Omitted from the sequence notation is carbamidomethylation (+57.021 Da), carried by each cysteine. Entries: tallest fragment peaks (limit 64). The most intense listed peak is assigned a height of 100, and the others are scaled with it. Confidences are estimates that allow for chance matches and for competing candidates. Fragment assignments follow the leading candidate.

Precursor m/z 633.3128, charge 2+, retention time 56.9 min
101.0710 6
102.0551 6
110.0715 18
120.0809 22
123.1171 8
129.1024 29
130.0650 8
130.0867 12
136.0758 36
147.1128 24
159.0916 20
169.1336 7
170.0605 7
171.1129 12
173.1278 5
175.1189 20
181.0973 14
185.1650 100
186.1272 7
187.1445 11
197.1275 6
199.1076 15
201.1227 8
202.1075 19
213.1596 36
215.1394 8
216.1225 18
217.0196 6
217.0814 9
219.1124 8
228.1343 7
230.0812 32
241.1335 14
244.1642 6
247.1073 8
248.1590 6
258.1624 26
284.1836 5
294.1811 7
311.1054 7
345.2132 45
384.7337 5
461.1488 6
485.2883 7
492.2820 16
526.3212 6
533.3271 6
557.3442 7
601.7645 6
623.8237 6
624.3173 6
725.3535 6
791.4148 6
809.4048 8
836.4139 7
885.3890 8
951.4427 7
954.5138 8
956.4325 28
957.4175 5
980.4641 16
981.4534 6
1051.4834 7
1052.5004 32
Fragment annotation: [(147.1128, "y1 +K"), (980.4641, "y8"), (129.1024, "y1-H2O"), (130.0867, "y1-NH3"), (258.1624, "a2"), (624.3173, "precursor-H2O^2"), (101.0710, "Q immonium"), (102.0551, "E immonium"), (120.0809, "F immonium"), (159.0916, "W immonium")]
Candidate: WVSENLDFQK
Assignment confidence: 0.60
Other candidates: other (0.40)
Neutral mass: 1264.611 Da

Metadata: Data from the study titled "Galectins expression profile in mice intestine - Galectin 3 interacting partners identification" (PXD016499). The sample derives from Mus musculus. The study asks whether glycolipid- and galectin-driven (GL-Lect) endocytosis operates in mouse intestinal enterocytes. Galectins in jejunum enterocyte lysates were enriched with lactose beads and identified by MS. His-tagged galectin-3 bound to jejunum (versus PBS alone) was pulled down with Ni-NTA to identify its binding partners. Sample conditions: strain: C57BL/6; material: jejunum enterocytes. Proteins were subjected to digestion with trypsin. The technique used to fragment the peptides was HCD.